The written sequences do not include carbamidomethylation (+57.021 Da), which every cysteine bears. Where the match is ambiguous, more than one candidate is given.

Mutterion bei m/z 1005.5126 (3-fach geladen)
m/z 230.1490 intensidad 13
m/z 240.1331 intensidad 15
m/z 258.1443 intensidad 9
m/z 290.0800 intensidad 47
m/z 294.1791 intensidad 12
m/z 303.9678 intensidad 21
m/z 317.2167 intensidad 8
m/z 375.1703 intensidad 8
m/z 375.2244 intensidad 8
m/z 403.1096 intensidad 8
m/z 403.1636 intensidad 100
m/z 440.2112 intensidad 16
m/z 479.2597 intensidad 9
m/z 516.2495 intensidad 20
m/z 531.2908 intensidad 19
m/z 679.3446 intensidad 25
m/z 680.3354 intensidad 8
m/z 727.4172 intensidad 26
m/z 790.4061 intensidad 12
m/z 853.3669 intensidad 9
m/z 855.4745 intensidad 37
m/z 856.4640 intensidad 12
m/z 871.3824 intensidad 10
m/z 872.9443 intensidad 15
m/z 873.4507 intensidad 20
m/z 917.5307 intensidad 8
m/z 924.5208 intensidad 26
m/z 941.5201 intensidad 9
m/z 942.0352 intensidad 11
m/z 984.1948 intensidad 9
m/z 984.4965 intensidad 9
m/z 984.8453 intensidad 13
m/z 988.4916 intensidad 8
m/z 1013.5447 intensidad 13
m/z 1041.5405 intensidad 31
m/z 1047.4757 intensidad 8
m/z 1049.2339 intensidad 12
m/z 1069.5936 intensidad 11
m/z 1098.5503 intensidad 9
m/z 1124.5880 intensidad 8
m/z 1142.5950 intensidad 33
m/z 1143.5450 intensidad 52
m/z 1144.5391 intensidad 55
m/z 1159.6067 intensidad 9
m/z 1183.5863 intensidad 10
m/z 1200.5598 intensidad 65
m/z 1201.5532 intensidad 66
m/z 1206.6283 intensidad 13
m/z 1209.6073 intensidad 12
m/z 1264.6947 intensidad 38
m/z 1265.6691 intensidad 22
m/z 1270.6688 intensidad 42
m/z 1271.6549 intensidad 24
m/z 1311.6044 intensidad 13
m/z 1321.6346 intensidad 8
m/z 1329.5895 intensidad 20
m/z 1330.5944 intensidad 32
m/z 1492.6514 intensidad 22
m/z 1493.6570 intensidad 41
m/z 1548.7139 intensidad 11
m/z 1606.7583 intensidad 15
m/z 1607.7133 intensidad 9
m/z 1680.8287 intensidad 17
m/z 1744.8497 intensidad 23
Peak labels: [(258.1443, "y2-H2O"), (375.2244, "y3"), (727.4172, "b6"), (855.4745, "b7"), (872.9443, "b14++"), (873.4507, "b14++ iso1"), (1041.5405, "b8"), (1124.5880, "b9-H2O"), (1142.5950, "b9"), (1206.6283, "y12-CH4SO"), (1270.6688, "b10"), (1548.7139, "y14"), (1744.8497, "y16")]
Rank 1: RNEITLQWTKPVYDGGSM[Oxidation]ITGYIVEK
Reliability: 90%
Mods: oxidation on M18 | Molecular formula: C135H212N34O42S | Mass error: -2.0 ppm | Cleavages seen: 8 of 25 | Source protein: Titin (Ttn, A2ASS6) | Residues: 25323-25348 | Organism: Mus musculus | Observed mass: 3013.516 Da | Residues whose order the peaks leave open: R1-L6, P11-V12, Y13-D14, G15-I23, V24-K26

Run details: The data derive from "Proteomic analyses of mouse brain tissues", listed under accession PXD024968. Material from Mus musculus was analysed. Proteins were proteolysed with trypsin. MS instrument: Q Exactive HF | fragmentation: HCD.